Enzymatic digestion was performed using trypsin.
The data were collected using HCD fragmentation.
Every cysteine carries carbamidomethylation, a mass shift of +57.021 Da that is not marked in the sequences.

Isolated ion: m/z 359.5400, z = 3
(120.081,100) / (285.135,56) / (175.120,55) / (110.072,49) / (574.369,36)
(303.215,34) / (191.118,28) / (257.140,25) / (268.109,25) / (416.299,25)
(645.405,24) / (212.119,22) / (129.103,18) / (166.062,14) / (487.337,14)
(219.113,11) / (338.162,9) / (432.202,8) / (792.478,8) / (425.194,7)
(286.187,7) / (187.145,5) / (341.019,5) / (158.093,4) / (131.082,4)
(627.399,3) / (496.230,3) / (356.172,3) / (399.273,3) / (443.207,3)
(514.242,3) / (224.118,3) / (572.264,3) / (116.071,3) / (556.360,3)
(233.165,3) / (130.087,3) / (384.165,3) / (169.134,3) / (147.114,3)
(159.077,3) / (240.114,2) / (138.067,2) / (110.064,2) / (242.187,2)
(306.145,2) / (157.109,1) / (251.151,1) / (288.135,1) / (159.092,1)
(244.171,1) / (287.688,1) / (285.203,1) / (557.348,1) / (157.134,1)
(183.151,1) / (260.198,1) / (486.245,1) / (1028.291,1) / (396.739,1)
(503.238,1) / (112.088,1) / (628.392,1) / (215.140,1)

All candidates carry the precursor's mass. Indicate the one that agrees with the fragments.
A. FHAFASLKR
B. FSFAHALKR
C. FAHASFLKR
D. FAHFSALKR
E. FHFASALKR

Answer E: FHFASALKR. A count of matched b and y ions gives 10 for A, 5 for B, 6 for C, 10 for D and 13 for E.

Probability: 99%
Peak identities: imm F at 120.081, b2 at 285.135, y1 at 175.120, imm H at 110.072, y5 at 574.369, y2 at 303.215, internal FA-CO at 191.118, a2 at 257.140, y3 at 416.299, y6 at 645.405, y4 at 487.337, internal FA at 219.113, b3 at 432.202, y7 at 792.478, y2-NH3 at 286.187, y1-NH3 at 158.093, internal AS-CO at 131.082, y6-H2O at 627.399, internal HFA at 356.172, y3-NH3 at 399.273, internal HFAS at 443.207, b5-H2O at 572.264, y5-H2O at 556.360, internal AS at 159.077, internal LK at 242.187, internal FAS at 306.145, y1-H2O at 157.109, internal FAS-H2O at 288.135, y4++ at 244.171, y5++ at 287.688, y2-H2O at 285.203, y5-NH3 at 557.348, y7++ at 396.739, b4 at 503.238, imm R-NH3 at 112.088